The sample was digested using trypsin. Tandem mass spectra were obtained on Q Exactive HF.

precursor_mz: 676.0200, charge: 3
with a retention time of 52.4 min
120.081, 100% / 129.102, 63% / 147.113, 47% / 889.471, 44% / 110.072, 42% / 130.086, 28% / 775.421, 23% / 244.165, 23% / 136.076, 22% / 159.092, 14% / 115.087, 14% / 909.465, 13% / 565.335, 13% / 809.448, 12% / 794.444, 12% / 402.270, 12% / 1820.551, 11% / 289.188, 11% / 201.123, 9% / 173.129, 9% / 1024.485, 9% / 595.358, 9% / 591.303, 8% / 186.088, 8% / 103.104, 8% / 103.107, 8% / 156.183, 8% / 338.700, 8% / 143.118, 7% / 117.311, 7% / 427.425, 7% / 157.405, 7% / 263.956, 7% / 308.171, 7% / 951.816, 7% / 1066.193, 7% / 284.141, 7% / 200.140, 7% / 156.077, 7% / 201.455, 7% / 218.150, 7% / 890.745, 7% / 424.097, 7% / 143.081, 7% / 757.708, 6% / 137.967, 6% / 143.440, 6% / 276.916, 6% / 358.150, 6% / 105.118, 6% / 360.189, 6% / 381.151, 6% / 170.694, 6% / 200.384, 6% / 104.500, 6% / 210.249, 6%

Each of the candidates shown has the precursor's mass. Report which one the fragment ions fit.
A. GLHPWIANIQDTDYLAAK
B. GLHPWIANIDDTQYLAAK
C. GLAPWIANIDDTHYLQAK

B (GLHPWIANIDDTQYLAAK). Matching b and y ions: 10 for A, 12 for B and 2 for C.

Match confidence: very strong, 99%
Interpreted peaks:
147.113: y1
218.150: y2
289.188: y3
402.270: y4
565.335: y5
794.444: y7
909.465: y8
1024.485: y9
308.171: b3
591.303: b5
775.421: b7
889.471: b8
129.102: y1-18
130.086: y1-17
200.140: y2-18
201.123: y2-17
143.118: a2
115.087: AA-28 internal
143.081: AA internal
186.088: AN internal
284.141: PW internal
110.072: H immonium
136.076: Y immonium
159.092: W immonium